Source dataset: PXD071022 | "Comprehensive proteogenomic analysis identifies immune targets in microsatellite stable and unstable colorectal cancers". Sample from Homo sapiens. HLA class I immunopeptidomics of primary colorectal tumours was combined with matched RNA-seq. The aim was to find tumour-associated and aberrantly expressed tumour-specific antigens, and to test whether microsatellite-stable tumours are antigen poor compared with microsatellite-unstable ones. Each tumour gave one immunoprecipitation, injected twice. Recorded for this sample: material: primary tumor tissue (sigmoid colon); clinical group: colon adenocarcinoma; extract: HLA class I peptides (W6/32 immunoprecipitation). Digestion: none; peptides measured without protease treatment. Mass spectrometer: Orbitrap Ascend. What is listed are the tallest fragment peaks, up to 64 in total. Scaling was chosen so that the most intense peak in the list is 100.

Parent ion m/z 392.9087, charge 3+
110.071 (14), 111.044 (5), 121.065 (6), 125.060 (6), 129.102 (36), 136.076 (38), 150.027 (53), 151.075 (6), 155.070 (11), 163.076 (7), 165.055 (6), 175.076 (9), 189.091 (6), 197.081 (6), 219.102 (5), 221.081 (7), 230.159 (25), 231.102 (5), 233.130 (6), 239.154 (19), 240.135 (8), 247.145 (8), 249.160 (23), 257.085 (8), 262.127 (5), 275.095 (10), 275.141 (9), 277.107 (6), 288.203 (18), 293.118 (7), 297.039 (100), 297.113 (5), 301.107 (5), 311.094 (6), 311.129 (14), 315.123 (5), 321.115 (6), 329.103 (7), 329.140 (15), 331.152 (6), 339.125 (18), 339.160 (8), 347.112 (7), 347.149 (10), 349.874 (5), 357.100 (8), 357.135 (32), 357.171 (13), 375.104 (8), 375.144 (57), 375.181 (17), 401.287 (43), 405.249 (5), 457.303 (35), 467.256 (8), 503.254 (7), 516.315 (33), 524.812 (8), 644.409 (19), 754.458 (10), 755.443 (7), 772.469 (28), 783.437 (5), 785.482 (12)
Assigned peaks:
288.203	y2+
401.287	y3+
516.315	y4+
644.409	y5+
772.469	y6+
524.812	y8++
405.249	b3+
754.458	y6-H2O+
755.443	y6-NH3+
275.141	b2-NH3+
136.076	imm(Y)
Interpretation: KYIQKDLRL [99%]
Chemical formula: C54H93N15O14
Precursor mass error: +1.4 ppm
Cleavages seen: 6 of 8
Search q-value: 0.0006
Protein match: Cytokine-like nuclear factor N-PAC (GLYR1, Q49A26)
Location: 501-509
Organism: Homo sapiens
Neutral mass: 1175.704 Da
Residues the ladder does not order: Y2-I3, R8-L9